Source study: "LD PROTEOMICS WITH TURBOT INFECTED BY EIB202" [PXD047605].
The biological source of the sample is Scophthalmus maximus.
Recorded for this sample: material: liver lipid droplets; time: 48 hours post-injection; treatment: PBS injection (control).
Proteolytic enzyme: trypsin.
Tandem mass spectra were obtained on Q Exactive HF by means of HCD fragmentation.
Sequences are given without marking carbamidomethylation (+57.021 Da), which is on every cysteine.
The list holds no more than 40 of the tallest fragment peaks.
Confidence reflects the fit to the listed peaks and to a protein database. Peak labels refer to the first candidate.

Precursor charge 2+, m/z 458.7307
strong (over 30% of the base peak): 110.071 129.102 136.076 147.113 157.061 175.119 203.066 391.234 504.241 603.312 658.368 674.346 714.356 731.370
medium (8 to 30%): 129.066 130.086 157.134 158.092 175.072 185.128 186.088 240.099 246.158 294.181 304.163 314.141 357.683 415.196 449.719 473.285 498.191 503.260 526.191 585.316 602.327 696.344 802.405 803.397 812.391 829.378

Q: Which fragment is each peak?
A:
a2: 158.092
y1: 175.119
b2: 186.088
y2: 304.163
y3-H2O: 415.196
parent-H2O²⁺: 449.719
y4: 504.241
y5: 603.312
y6: 731.370
y7: 802.405

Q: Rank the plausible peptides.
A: NAQVAEER, 90%
Probable co-eluting peptide: SDEGHPFK (2+, m/z 458.71): y1 147.113, b2 203.066, y2 294.181, y3 391.234, b5 526.191, y5 585.316, y6 714.356